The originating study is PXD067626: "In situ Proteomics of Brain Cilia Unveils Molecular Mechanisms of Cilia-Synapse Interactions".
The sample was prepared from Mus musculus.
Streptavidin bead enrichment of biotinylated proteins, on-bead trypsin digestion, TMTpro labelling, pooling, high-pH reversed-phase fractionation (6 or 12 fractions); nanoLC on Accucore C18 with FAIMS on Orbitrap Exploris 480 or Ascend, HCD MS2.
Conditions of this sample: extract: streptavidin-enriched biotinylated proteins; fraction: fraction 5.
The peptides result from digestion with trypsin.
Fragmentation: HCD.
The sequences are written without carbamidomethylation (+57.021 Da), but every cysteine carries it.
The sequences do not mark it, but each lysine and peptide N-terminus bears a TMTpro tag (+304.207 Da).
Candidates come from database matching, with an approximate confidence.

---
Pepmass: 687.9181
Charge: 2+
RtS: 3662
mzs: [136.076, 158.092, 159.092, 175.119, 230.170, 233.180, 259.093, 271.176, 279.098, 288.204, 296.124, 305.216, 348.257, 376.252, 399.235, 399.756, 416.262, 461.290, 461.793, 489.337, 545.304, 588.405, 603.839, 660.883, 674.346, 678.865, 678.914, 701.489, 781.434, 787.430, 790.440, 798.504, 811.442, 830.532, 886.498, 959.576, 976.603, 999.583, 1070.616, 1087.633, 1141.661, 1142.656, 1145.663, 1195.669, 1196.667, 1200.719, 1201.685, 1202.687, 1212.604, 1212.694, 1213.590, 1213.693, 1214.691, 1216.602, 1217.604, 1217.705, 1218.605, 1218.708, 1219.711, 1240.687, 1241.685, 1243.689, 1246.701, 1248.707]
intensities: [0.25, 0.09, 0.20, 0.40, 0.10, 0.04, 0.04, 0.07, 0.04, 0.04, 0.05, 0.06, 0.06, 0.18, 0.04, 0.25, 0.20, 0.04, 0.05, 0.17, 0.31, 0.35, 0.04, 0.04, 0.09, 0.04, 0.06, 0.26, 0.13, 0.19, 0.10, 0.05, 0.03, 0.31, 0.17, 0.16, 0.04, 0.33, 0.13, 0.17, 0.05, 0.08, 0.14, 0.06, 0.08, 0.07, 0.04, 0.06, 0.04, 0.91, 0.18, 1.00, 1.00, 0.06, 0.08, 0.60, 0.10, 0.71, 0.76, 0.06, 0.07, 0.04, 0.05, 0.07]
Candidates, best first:
* ALVIEEQLR [0.99]
Molecular formula: C55[13C]7H108N14[15N]2O18
Precursor error: +1.0 ppm
Intensity explained: 33%
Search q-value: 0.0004
Precursor neutral mass: 1373.822 Da
Residues whose order the peaks leave open: none
Peak identities:
158.09: y1-NH3
175.12: y1
271.18: y2-NH3
288.20: y2
305.22: whole tag
348.26: a1
376.25: b1
399.24: y3-NH3
416.26: y3
489.34: b2
545.30: y4
588.41: b3
674.35: y5
678.91: prec-H2O++
701.49: b4
787.43: y6
830.53: b5
886.50: y7
959.58: b6
999.58: y8
1070.62: b7-NH3
1087.63: b7
1200.72: b8